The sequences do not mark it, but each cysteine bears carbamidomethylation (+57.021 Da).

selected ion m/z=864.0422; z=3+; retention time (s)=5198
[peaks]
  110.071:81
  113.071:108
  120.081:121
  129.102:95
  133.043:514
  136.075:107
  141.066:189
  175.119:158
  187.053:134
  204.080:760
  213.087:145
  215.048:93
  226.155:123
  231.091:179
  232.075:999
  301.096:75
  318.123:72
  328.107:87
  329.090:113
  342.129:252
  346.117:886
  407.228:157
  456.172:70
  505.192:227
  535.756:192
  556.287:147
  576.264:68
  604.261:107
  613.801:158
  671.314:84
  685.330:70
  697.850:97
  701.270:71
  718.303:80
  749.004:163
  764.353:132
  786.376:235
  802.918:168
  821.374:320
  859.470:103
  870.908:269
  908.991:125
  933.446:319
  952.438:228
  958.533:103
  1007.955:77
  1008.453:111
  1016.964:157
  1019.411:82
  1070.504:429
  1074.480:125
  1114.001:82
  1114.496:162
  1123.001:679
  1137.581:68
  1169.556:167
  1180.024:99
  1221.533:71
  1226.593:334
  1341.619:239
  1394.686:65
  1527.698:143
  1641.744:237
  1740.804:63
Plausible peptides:
1. CANPDEYVNWDGVHFTEAFYR: 0.99
Mods: only the fixed ones
Chemical formula: C117H156N30O36S
Precursor mass error: +1.1 ppm
Intensity explained: 81%
Precursor neutral mass: 2589.105 Da
Stretches of unproven order: C1-A2, G12-V13, A18-Y20
Ions assigned:
- immonium H, 110.071
- immonium F, 120.081
- a1, 133.043
- immonium Y, 136.075
- y1, 175.119
- a2, 204.080
- int PD, 213.087
- b2, 232.075
- a3, 318.123
- b3-H2O, 328.107
- b3-NH3, 329.090
- int PDE, 342.129
- b3, 346.117
- int NPDE, 456.172
- int PDEY, 505.192
- y8^2, 535.756
- y4, 556.287
- int PDEYV, 604.261
- y10^2, 613.801
- y11^2, 671.314
- y5, 685.330
- int PDEYVN, 718.303
- y18^3, 749.004
- y12^2, 764.353
- y6, 786.376
- y13^2, 821.374
- y14^2, 870.908
- y7, 933.446
- y15^2, 952.438
- y16-H2O^2, 1007.955
- y16-NH3^2, 1008.453
- y16^2, 1016.964
- y8, 1070.504
- y17^2, 1074.480
- y18-H2O^2, 1114.001
- y18-NH3^2, 1114.496
- y18^2, 1123.001
- y19^2, 1180.024
- y10, 1226.593
- y11, 1341.619
- y12, 1527.698
- y13, 1641.744
- y14, 1740.804

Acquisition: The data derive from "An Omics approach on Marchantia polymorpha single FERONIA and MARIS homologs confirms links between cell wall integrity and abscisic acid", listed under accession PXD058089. The sample analysed here came from Marchantia polymorpha. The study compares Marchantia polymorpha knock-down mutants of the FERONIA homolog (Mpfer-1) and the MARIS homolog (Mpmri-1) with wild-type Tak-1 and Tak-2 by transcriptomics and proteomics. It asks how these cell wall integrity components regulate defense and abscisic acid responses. Experimental condition: run type: fraction series; material: thallus with rhizoids; pooled conditions: Tak-1, Tak-2, Mpfer-1, Mpmri-1; extract: strong cation exchange fractionation; fraction: SCX fraction 8. Digestion was done with trypsin. Fragmentation was carried out by HCD, with Q Exactive Plus as the instrument.